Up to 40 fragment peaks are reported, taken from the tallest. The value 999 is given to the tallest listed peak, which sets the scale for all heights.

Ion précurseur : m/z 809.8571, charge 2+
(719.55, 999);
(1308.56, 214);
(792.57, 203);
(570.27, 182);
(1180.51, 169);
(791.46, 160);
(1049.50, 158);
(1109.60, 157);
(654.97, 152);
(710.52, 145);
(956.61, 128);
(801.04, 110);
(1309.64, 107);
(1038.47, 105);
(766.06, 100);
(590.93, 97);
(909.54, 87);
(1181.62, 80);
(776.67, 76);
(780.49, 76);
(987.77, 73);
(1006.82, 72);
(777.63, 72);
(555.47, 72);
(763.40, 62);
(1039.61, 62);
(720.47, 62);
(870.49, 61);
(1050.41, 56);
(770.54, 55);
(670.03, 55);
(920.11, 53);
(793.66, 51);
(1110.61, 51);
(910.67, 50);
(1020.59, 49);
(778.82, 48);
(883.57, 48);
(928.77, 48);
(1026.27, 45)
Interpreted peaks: b5 (570.27), b11^2 (590.93), b12^2 (654.97), y6 (710.52), b13^2 (719.55), b7 (780.49), precursor-H2O^2 (801.04), b8 (909.54), b8 13C (910.67), b9-H2O (1020.59), b9 (1038.47), b9 13C (1039.61), y9 (1049.50), y9 13C (1050.41), b10 (1109.60), b10 13C (1110.61), b11 (1180.51), b11 13C (1181.62), b12 (1308.56), b12 13C (1309.64)
Possible sequences:
  DHAM[+15.9949]VPLEEAAQEY (prob. 0.95)
  DH[+15.9949]AMVPLEEAAQEY (prob. 0.05)
The doubt is over which residue is modified.
Molecular formula: C69H103N17O26S
Monoisotopic mass: 1617.6981 Da
Precursor mass error: +1.0 ppm
Explained intensity: 67%
Bond coverage: 8 of 13
Protein: E3 ubiquitin-protein ligase TRIM21 (TRIM21, P19474)
Species: Homo sapiens
Cleavage: one end was not made by the enzyme

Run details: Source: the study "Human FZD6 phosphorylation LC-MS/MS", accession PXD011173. Taxonomy: Homo sapiens. Experimental condition: strain: HEK293; material: cells; genotype: overexpression of FZD6-GFP; treatment: WNT-5A conditioned medium; time: 30 min; medium: DMEM with L cell conditioned medium 1:4; extract: anti-GFP pull-down, TiO2 phosphopeptide enrichment. Digestion: trypsin. Setup: LTQ Orbitrap Velos, CID. Fragment m/z values are accurate only to about 0.5.